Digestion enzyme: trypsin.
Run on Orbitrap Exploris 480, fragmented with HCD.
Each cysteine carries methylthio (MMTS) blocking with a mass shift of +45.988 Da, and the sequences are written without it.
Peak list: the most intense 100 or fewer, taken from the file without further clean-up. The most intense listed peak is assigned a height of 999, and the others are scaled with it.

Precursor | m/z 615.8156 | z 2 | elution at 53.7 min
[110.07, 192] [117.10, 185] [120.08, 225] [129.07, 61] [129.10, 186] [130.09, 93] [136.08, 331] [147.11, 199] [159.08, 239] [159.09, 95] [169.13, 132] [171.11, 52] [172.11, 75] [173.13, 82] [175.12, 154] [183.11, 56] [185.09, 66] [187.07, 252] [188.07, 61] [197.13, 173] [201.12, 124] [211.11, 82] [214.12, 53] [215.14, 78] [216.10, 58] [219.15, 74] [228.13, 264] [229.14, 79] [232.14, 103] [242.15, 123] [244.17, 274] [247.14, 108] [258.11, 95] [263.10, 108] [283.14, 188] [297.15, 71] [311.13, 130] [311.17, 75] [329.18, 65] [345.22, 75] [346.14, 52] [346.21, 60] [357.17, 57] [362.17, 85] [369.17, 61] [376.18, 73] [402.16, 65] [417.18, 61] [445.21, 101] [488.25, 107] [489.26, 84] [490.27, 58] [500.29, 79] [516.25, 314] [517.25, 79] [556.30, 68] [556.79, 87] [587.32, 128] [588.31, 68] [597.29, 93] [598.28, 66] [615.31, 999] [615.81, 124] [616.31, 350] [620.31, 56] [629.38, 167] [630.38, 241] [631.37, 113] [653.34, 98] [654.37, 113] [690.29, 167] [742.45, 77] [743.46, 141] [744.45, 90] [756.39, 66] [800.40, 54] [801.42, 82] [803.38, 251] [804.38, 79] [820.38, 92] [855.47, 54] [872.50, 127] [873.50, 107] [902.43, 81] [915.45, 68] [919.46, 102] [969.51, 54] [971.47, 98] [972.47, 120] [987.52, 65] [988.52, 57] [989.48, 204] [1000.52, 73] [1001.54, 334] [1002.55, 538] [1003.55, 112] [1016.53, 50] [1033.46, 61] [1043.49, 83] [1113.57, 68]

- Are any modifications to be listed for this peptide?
  The answer is no.

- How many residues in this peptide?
  It has 12 residues.

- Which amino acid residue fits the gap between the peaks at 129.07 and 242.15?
  The separation is 113.08, consistent with leucine or isoleucine (L/I) at residue mass 113.08.

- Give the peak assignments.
  147.11: y1+ | 244.17: y2+ | 690.29: y6+ | 803.38: y7+ | 902.43: y8+ | 989.48: y9+ | 129.07: b2+ | 242.15: b3+ | 329.18: b4+ | 129.10: y1-H2O+ | 130.09: y1-NH3+ | 971.47: y9-H2O+ | 311.17: b4-H2O+ | 804.38: y7+ M+1 | 972.47: y9-H2O+ M+1

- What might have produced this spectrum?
  #1 GALSVISEDDPK - firm, 99%
Likely also present: VQEEIGQVIGR (2+, m/z 614.34): 175.12: y1+ | 228.13: b2+ | 232.14: y2+ | 345.22: y3+ | 357.17: b3+ | 629.38: y6+ | 742.45: y7+